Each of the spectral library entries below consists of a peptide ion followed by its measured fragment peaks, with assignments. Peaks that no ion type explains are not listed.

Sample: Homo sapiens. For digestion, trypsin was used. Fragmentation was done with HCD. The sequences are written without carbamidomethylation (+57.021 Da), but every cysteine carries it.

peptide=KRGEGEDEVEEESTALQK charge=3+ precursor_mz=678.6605
147.1132|248 y1
187.0724|85 internal-GE
201.1239|112 internal-EV-CO
217.0817|73 internal-ES
229.1183|137 internal-EV
231.0980|64 internal-EE-CO
241.0822|178 internal-EE-H2O
242.1502|83 internal-LQ
245.0771|160 internal-ED
257.1605|165 y2-H2O
258.1443|236 y2-NH3
259.0938|132 internal-EE
275.1714|258 y2
320.1613|54 b6-H2O^2
329.1682|60 b6^2
370.1233|60 internal-EEE-H2O
377.6771|71 b7-H2O^2
378.1722|97 b7-NH3^2
386.6835|453 b7^2
388.1345|46 internal-EEE
388.2557|317 y3
442.1998|189 b8-H2O^2
451.2044|679 b8^2
459.2931|292 y4
471.2679|72 b4
491.7333|109 b9-H2O^2
500.7398|404 b9^2
511.2591|48 b5-NH3
528.2872|47 b5
556.2532|49 b10-H2O^2
560.3409|266 y5
565.2601|284 b10^2
629.7819|184 b11^2
647.3723|676 y6
657.3312|243 b6
672.6503|48 precursor-H2O^3
694.3057|103 b12^2
737.8184|46 b13^2
754.3474|73 b7-H2O
755.3343|65 b7-NH3
758.4097|103 y7-H2O
759.3881|61 y7-NH3
772.3599|434 b7
776.4169|622 y7
779.8371|46 b14-NH3^2
814.8569|75 b15-H2O^2
823.8627|62 b15^2
824.3646|76 b15^2 M+1
873.4038|120 a8
883.3898|91 b8-H2O
884.3878|94 b8-H2O M+1
887.4515|150 y8-H2O
901.4014|999 b8
905.4580|852 y8
972.4766|175 a9
1000.4713|368 b9
1016.4913|249 y9-H2O
1034.5010|991 y9
1129.5128|194 b10
1133.5693|130 y10
Confidence: very strong

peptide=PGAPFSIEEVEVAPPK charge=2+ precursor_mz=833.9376
120.0810|24 imm(F)
127.0867|26 a2
129.1024|18 y1-H2O
130.0863|11 y1-NH3
141.1024|17 internal-AP-CO
147.1129|34 y1
155.0816|269 b2
169.0973|32 internal-AP
195.1131|15 internal-PP
198.1238|59 a3
217.1337|144 internal-PF-CO
226.1188|384 b3
226.1552|30 y2-H2O
244.1657|184 y2
245.1286|107 internal-PF
295.1766|18 a4
314.1500|40 internal-PFS-H2O
316.1653|12 internal-APF
323.1714|63 b4
323.2087|48 y3-H2O
332.1608|78 internal-PFS
341.2185|999 y3
412.2557|154 y4
442.2462|52 a5
445.2447|26 internal-PFSI
470.2394|79 b5
487.2029|10 internal-EEVE
511.3268|35 y5
529.2785|14 a6
539.2622|27 b6-H2O
557.2725|59 b6
574.2877|38 internal-PFSIE
640.3669|56 y6
642.3625|19 a7
652.3458|44 b7-H2O
670.3572|41 b7
703.3293|36 internal-PFSIEE
712.3793|43 y13-H2O^2
721.3824|285 y13^2
739.4356|46 y7
756.9009|48 y14^2
781.3874|10 b8-H2O
799.3972|33 b8
824.9335|18 precursor-H2O^2
825.4335|25 precursor-H2O^2 M+1
868.4780|78 y8
928.4391|39 b9
997.5206|210 y9
1027.5088|43 b10
1110.6045|95 y10
1156.5541|63 b11
1197.6365|193 y11
1255.6180|37 b12
1308.6543|17 b13-H2O
1326.6586|86 b13
1344.7057|66 y12
1441.7589|155 y13
1569.8118|19 y15
Confidence: very strong

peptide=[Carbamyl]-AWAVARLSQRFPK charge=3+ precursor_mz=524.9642
115.0506|89 b1
120.0811|174 imm(F)
129.1025|215 y1-H2O
130.0865|117 y1-NH3
143.1179|28 internal-AV-CO
147.1130|162 y1
159.0914|517 imm(W)
171.1124|20 internal-AV
173.1287|17 internal-LS-CO
183.1127|18 internal-LS-H2O
201.1233|44 internal-LS
217.1349|29 internal-FP-CO
226.1541|16 y2-H2O
230.1291|132 internal-WA-CO
244.1657|44 y2
245.1292|33 internal-FP
258.1226|140 internal-WA
301.1301|88 b2
372.1641|31 b3
486.9486|18 y12^3
543.3206|24 y9-NH3^2
551.8283|136 y9^2
592.8503|44 y10-NH3^2
601.3632|323 y10^2
627.8728|35 y11-H2O^2
628.3690|131 y11-NH3^2
636.8809|999 y11^2
721.4097|49 y12-NH3^2
729.9208|374 y12^2
762.4293|20 y6
875.5176|22 y7
Confidence: very strong

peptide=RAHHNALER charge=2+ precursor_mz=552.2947
84.0449|11 imm(E-H2O)
86.0971|28 imm(L/I)
102.0554|33 imm(E)
110.0715|91 imm(H)
112.0873|146 imm(R-NH3)
129.1131|16 a1
157.1083|125 y1-H2O
158.0924|52 y1-NH3
175.1192|732 y1
200.1516|11 a2
209.1036|27 internal-AH
211.1196|84 b2-NH3
228.1465|47 b2
287.1349|52 y2-NH3
299.1719|11 internal-NAL
304.1630|32 y2
308.6574|66 b5^2
335.6633|34 b6-NH3^2
337.2093|12 a3
344.1761|185 b6^2
348.1789|32 b3-NH3
365.2054|57 b3
370.1956|26 y6^2
400.2199|26 y3-NH3
400.7196|74 b7^2
438.7276|85 y7^2
456.7258|42 b8-NH3^2
465.2394|95 b8^2
474.2427|63 y8^2
502.2660|79 b4
543.2933|101 precursor-H2O^2
543.7822|999 precursor-NH3^2
585.3000|36 y5-NH3
599.2861|13 b5-NH3
602.3246|70 y5
616.3077|46 b5
687.3503|47 b6
722.3568|15 y6-NH3
739.3853|140 y6
772.4300|27 a7
783.3976|14 b7-NH3
800.4295|71 b7
876.4457|126 y7
901.4775|107 a8
929.4689|296 b8
947.4818|183 y8
Confidence: very strong

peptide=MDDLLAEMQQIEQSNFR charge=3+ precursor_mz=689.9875
101.0715|306 imm(Q)
104.0536|650 imm(M)
120.0813|128 imm(F)
175.1189|301 y1
201.0875|271 internal-AE
229.1194|79 internal-DL
247.0740|94 b2
260.1063|105 internal-MQ
314.1705|77 internal-LAE
344.1430|142 internal-DDL
362.1006|510 b3
447.1914|94 a4
475.1844|101 b4
523.2601|319 y4
588.2618|88 b5
651.3231|522 y5
762.3490|131 y6-H2O
780.3648|999 y6
788.3454|102 b7
893.4413|469 y7
1021.4960|102 y8
Confidence: very strong